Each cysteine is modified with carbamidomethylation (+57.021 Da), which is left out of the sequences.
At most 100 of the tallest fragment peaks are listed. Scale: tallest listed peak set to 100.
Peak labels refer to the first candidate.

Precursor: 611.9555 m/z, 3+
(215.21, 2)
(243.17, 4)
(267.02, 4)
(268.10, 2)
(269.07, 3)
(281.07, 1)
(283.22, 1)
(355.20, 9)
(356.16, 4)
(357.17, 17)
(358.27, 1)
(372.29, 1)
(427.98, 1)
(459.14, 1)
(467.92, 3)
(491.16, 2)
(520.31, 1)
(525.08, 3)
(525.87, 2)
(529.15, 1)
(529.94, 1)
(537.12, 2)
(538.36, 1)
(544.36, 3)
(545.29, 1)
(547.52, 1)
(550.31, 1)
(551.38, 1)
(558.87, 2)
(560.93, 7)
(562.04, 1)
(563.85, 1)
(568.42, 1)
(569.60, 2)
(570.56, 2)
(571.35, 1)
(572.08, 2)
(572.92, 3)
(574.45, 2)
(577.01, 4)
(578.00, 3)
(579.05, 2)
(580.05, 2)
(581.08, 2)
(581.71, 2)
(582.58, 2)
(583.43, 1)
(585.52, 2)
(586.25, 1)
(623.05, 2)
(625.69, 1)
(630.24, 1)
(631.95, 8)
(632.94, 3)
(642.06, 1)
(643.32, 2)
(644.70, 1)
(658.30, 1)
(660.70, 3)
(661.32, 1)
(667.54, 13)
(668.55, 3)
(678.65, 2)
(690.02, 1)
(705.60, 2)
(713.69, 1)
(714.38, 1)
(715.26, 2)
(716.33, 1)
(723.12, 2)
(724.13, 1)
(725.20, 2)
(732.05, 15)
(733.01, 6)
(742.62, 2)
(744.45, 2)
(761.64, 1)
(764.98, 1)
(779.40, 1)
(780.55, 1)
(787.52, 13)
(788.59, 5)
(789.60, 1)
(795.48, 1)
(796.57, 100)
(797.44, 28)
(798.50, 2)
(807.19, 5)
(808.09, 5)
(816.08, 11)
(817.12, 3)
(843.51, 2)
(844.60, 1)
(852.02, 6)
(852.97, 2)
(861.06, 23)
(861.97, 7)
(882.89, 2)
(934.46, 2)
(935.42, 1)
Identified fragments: 934.46 (y8) | 467.92 (y8 2+) | 560.93 (y10 2+ +AD) | 631.95 (y12 2+ +AA) | 667.54 (y13 2+ +A) | 732.05 (y14 2+ +E) | 796.57 (y15 2+ +E) | 861.06 (y16 2+ +E) | 243.17 (b2 +IE) | 787.52 (y15-H2O 2+) | 355.20 (b3-NH3) | 215.21 (a2) | 935.42 (y8 M+1)
ID: IEEEAAAADGTDDDKKR (prob. 99%)
Formula: C73H120N22O33
Calculated mass: 1832.8388 Da
Mass error: +3.2 ppm
Share of listed intensity explained: 47%
Bonds covered: 7 of 16
Protein match: Density-regulated protein homolog (DENR, Q9VX98)
Stretches of unproven order: A8-D9, G10-R17

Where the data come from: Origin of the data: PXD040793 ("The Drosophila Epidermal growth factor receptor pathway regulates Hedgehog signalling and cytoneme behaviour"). Species: Drosophila melanogaster. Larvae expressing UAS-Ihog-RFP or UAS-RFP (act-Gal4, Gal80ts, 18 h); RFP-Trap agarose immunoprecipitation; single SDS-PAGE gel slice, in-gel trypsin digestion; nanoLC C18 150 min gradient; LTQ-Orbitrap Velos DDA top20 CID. The sample: material: whole larvae; genotype: act-Gal4, Gal80ts > UAS-Ihog-RFP; treatment: RFP-Trap pull-down of Ihog-RFP; time: 18 h transgene expression; extract: RFP-Trap immunoprecipitate. Digest: trypsin. MS2 spectra: CID, acquired on LTQ Orbitrap Velos. Fragment tolerance: 0.5 m/z.